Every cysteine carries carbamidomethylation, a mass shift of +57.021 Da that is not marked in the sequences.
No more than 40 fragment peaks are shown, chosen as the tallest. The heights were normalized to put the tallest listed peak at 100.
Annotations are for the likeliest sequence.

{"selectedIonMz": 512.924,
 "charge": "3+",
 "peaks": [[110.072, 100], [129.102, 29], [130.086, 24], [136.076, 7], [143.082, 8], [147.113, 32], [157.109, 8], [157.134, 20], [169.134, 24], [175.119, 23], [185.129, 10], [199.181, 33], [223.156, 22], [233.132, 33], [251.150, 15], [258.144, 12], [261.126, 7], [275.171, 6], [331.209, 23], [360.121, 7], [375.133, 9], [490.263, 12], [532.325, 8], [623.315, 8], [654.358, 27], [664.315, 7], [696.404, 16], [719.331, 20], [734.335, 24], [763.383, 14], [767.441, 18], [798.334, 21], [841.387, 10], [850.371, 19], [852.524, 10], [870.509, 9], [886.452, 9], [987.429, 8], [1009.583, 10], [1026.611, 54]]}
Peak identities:
- imm. H, 110.07
- y1-H2O, 157.11
- y1, 175.12
- a2, 223.16
- b2, 251.15
- y4, 490.26
- b5-H2O, 532.33
- y7, 719.33
- y8, 850.37
- y9, 987.43
Candidate: HIISVHMGGDSVER
Match probability: 90%
Alternative assignments: -
Elemental formula: C64H105N21O21S
Calculated monoisotopic mass: 1535.7515 Da
Matched intensity: 31%
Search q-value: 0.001
Measured neutral mass: 1535.750 Da
Stretches of unproven order: H1-I2, I3-V5, G8-D10, S11-E13

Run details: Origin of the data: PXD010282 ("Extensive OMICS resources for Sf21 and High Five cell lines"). Organisms in this study: Spodoptera frugiperda and Trichoplusia ni. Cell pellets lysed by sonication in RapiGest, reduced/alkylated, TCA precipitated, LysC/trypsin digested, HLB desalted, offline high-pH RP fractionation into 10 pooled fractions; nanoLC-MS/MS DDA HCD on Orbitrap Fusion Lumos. Sample details: strain: Sf21; material: cells; extract: tryptic peptides, high pH reversed-phase prefractionated; method: MaxQuant Andromeda peak list, HCD FTMS. The digesting enzyme was trypsin. Multiply charged fragments may be listed at their singly charged m/z, since the data were charge-deconvoluted.